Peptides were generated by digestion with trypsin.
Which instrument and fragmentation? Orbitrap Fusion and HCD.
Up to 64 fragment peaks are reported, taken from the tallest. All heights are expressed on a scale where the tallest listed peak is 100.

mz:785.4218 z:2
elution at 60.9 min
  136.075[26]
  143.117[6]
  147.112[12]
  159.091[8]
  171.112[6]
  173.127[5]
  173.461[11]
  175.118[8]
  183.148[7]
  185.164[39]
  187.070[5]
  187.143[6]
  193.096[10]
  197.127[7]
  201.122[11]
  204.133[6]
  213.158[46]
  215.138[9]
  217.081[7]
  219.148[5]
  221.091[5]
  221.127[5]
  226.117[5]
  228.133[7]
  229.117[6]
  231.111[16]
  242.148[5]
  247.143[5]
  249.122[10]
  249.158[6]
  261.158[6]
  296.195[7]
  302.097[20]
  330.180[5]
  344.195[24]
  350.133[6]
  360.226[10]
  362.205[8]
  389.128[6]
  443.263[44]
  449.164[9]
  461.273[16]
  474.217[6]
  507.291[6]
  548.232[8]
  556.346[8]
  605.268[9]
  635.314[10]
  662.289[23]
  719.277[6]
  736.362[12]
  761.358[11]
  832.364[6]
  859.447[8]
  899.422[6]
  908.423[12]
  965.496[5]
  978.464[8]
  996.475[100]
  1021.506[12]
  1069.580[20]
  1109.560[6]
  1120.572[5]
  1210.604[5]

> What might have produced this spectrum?
VIFTIPYTGC[Carbamidomethyl]GTIK
Probability: 0.99
Not ruled out: none found

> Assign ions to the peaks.
  147.11 y1
  635.31 y6
  736.36 y7
  899.42 y8
  996.48 y9
  1109.56 y10
  1210.60 y11
  213.16 b2
  360.23 b3
  461.27 b4
  978.46 y9-H2O
  443.26 b4-H2O
  556.35 b5-H2O
  185.16 a2
  187.14 int TI-CO
  197.13 int TI-H2O
  215.14 int TI
  221.13 int FT-CO
  231.11 int FT-H2O
  249.12 int FT
  261.16 int IF
  344.20 int IFT-H2O
  362.21 int IFT
  136.08 immonium Y

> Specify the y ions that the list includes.
y1, y6, y7, y8, y9, y10 and y11.

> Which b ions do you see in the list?
b2, b3 and b4.

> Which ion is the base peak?
Assignment for m/z 996.475: y9, i.e. the last 9 residues (PYTGCGTIK), charge 1+.

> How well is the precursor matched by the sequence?
The deviation from the calculated m/z of 785.4209 is +1.1 ppm.